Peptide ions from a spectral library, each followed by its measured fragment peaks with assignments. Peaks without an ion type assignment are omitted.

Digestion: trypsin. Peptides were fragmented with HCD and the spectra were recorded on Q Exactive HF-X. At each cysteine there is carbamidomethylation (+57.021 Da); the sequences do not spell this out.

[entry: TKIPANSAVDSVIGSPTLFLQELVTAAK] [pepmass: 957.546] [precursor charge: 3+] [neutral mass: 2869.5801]
|m/z (Th)|rel. int.|ion|
|---:|---:|---:|
|129.104|568|y1-18|
|147.115|237|y1|
|171.115|410|AV internal|
|181.100|214|PT-18 internal|
|199.111|214|PT internal|
|218.153|237|y2|
|230.153|682|b2|
|270.184|279|VIG internal|
|283.143|225|PAN internal|
|289.191|268|y3|
|294.184|149|PTL-18 internal|
|312.197|122|PTL internal|
|325.227|139|b3-18|
|343.238|588|b3|
|390.240|647|y4|
|459.265|115|PTLF internal|
|489.310|273|y5|
|533.786|181|b11-18^2+|
|540.286|190|PANSAV internal|
|542.792|176|b11^2+|
|583.324|231|b12-18^2+|
|592.331|131|b12^2+|
|602.396|243|y6|
|706.916|114|y13-18^2+|
|707.417|123|y13-17^2+|
|715.925|830|y13^2+|
|720.900|137|b15^2+|
|731.438|435|y7|
|842.477|134|y8-17|
|859.500|702|y8|
|882.513|163|b9|
|972.586|718|y9|
|997.542|138|b10|
|1066.564|220|b11-18|
|1084.583|187|b11|
|1119.656|1000|y10|
|1165.630|127|b12-18|
|1183.647|616|b12|
|1232.738|307|y11|
|1296.728|319|b13|
|1333.788|191|y12|
|1353.769|164|b14|
|1430.840|954|y13|
|1440.790|307|b15|
|1574.907|555|y15|
|1687.989|125|y16|
Estimated confidence: confident